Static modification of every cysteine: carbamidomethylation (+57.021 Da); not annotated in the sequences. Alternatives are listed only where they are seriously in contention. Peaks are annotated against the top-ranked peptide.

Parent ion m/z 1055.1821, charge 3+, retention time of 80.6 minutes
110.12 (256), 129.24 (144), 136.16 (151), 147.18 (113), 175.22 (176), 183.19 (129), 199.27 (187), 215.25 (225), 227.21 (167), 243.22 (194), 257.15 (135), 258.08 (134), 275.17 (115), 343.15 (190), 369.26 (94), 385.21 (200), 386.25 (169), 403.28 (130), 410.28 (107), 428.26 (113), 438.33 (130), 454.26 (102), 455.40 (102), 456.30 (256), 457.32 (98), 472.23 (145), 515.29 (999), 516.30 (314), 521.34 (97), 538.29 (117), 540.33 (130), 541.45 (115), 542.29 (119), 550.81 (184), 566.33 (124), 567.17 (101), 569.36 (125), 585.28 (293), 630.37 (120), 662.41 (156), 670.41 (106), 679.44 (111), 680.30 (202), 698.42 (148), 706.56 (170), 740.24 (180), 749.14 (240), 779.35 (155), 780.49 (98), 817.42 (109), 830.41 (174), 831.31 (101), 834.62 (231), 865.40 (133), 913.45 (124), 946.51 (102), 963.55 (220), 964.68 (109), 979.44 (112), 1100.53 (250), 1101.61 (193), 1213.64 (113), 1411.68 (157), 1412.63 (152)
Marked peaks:
147.18	y1
275.17	y2
403.28	y3
516.30	y4
679.44	y5
865.40	y7
979.44	y8
834.62	y14^2
243.22	b2
566.33	b5
680.30	b6
779.35	b7
963.55	b9
1100.53	b10
550.81	b10^2
1213.64	b11
749.14	b14^2
257.15	y2-H2O
385.21	y3-H2O
538.29	a5
110.12	imm. H
136.16	imm. Y
780.49	b7+i
964.68	b9+i
1101.61	b10+i
Interpretation: ELEGHNVLAHLGPEPLSDEFNGEYLQQK
Match probability: 0.99
Formula: C140H211N37O47
Calculated mass: 3162.5258 Da
Error: -0.4 ppm
Explained intensity: 39%
Cleavages seen: 15 of 27
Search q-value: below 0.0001
Observed mass: 3162.524 Da

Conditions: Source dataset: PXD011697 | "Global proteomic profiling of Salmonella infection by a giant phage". Experimental condition: organism: Salmonella enterica serovar Typhimurium; material: cells; medium: M9CA medium with glucose. Digest: trypsin. Spectrometer: Orbitrap Fusion Lumos. Fragment tolerance: 0.5 m/z.